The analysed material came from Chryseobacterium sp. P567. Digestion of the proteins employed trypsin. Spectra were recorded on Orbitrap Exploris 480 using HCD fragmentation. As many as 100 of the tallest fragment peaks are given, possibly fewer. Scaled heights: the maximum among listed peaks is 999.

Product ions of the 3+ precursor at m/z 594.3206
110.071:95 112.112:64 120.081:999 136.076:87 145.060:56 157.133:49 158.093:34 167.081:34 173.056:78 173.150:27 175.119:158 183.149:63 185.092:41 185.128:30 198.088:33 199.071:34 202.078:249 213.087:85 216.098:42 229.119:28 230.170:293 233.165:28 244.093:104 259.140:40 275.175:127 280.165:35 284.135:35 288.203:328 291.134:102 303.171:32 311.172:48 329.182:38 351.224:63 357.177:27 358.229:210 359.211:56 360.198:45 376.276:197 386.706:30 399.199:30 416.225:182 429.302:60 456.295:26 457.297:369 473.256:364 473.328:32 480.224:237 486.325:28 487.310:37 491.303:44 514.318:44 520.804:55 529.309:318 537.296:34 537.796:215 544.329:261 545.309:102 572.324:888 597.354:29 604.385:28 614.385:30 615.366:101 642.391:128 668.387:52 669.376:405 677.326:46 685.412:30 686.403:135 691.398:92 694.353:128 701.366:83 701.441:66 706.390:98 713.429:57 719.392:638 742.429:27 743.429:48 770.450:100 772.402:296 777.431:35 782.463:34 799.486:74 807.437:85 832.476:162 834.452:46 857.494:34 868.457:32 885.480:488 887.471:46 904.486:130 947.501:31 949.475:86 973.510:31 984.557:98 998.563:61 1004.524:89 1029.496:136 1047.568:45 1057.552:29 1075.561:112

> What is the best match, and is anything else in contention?
(+229.16)-ENVFLN(+0.98)GAILGM(+15.99)TR, probability 0.99

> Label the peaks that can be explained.
F immonium at 120.081, y_1-17 at 158.093, y_1 at 175.119, cleaved tag at 230.170, internal-N(+0.98)GA at 244.093, y_2-17 at 259.140, internal-LN(+0.98)GA at 357.177, b_1 at 359.211, y_4-64 at 416.225, b_2 at 473.256, y_4 at 480.224, y_5-64 at 529.309, a_3 at 544.329, b_3 at 572.324, y_6-64 at 642.391, a_4 at 691.398, y_6 at 706.390, y_7-64 at 713.429, b_4 at 719.392, y_8-64 at 770.450, y_7 at 777.431, b_5 at 832.476, y_8 at 834.452, y_9-64 at 885.480, b_6 at 947.501, y_9 at 949.475, y_10-64 at 998.563, b_7 at 1004.524, a_8 at 1047.568, b_8-18 at 1057.552, b_8 at 1075.561